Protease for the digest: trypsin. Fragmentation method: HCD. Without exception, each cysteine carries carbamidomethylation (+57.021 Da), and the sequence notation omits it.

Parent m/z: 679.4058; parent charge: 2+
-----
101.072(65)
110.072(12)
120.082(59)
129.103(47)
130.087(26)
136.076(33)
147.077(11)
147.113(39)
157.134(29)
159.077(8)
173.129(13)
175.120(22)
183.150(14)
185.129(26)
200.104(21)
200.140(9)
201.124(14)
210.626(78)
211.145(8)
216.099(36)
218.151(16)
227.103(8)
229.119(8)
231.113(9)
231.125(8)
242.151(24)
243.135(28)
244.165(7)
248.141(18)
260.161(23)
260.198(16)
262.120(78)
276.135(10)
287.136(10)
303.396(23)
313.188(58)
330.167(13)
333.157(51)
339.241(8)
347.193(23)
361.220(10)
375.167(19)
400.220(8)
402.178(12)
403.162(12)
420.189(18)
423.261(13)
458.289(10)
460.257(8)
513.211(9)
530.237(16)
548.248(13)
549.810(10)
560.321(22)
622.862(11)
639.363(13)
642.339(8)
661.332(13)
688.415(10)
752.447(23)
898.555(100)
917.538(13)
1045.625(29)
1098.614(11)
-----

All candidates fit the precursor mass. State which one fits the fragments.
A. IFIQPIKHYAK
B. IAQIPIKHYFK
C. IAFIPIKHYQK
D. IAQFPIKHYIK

Choice D (IAQFPIKHYIK). Ion matches (b and y): 3 for A, 5 for B, 3 for C and 13 for D.

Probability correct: 0.99
Assignments: 101.072 imm(Q) | 110.072 imm(H) | 120.082 imm(F) | 129.103 y1-H2O | 130.087 y1-NH3 | 136.076 imm(Y) | 147.113 y1 | 157.134 a2 | 185.129 b2 | 260.198 y2 | 313.188 b3 | 339.241 internal PIK | 423.261 y3 | 460.257 b4 | 549.810 b9++ | 560.321 y4 | 622.862 y10++ | 639.363 internal PIKHY | 688.415 y5 | 752.447 internal PIKHYI | 898.555 y7 | 917.538 b8-H2O | 1045.625 y8 | 1098.614 b9